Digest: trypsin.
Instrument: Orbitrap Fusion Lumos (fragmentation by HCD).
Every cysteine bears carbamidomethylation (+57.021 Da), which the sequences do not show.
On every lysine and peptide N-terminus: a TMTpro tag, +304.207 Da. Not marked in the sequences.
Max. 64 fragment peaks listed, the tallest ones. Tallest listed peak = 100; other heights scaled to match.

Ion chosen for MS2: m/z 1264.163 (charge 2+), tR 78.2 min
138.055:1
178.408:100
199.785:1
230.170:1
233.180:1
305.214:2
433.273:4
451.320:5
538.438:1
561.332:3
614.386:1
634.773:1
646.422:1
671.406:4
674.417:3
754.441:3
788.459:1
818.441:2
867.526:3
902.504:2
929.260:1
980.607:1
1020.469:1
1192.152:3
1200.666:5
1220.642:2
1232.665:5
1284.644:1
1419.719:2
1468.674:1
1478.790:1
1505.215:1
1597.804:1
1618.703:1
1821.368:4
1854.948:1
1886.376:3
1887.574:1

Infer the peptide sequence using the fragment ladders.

The 2+ precursor at m/z 1264.163 corresponds to a neutral mass of 2526.311 Da.

y series, C-terminal residue first, counted from water plus a proton (19.018):
y1 451.320: +432.302 = K(+304.21)
y2 614.386: +163.066 = Y
y3 671.406: +57.020 = G
y4 818.441: +147.035 = M(+15.99)
y? 1478.790: +660.349 = a gap that this step does not resolve
Gap between the last y ion and the whole peptide (MH+): 1048.53 = a gap that this step does not resolve

b ladder, starting at 1.007 for a proton, read from the N-terminus:
b1 433.273: +432.266 = Q with the terminal +304.21
b2 561.332: +128.059 = Q
b3 674.417: +113.085 = L/I
b4 788.459: +114.042 = N
b5 902.504: +114.045 = N

Between the cleavages of b 902.504 and y 1478.790, by the precursor mass: 147.03 = M(+15.99)

So far the sequence reads QQLNNM(+15.99)(660.349 Da)M(+15.99)GYK, with masses in place of the unread parts. Any L could be I.

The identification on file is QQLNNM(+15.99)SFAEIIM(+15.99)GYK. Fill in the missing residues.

660.349: SFAEII, 660.348 by calculation
Total: 2526.311 Da calculated, 2526.311 Da from the precursor.

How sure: firm, 99%
Fragment assignments: tag ion 305.214, b1 433.273, y1 451.320, b2 561.332, y2 614.386, a3 646.422, y3 671.406, b3 674.417, y4-CH4SO 754.441, b4 788.459, y4 818.441, y5-CH4SO 867.526, b5 902.504, y6-CH4SO 980.607, b10-CH4SO 1419.719, y10 1478.790